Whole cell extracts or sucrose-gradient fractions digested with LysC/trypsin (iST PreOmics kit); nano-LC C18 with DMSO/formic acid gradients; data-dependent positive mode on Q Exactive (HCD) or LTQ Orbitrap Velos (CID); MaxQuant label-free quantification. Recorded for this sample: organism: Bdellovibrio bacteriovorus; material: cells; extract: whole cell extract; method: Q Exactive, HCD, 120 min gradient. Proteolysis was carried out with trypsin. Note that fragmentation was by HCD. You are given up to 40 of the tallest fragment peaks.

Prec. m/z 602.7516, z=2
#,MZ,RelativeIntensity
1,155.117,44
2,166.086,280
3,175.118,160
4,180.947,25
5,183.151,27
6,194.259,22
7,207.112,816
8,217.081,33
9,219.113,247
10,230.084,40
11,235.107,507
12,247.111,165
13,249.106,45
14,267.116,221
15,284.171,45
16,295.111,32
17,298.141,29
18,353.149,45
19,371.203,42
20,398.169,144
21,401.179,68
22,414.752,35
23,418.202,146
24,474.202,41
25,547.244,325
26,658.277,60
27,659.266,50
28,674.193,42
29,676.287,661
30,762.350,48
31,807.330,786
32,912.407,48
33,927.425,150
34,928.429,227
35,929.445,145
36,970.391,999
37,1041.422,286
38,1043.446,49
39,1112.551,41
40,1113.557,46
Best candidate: YAYMEENER
Estimated probability: 99%
Alternative assignments: none close
Molecular formula: C51H73N13O19S | Error: +1.7 ppm | Bonds covered: 7 of 8 | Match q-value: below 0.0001 | Protein: DNA-directed RNA polymerase subunit beta' (rpoC, Q6MJ10) | Protein positions: 1263-1271 | Protein's organism: Bdellovibrio bacteriovorus | Observed mass: 1203.489 Da
Peak identities:
970.39 → y_7
207.11 → a_2
807.33 → y_6
676.29 → y_5
235.11 → b_2
547.24 → y_4
1041.42 → y_8
267.12 → int YM-CO
175.12 → y_1
418.20 → y_3
398.17 → b_3
401.18 → y_3-NH3
658.28 → y_5-H2O
659.27 → y_5-NH3
295.11 → int YM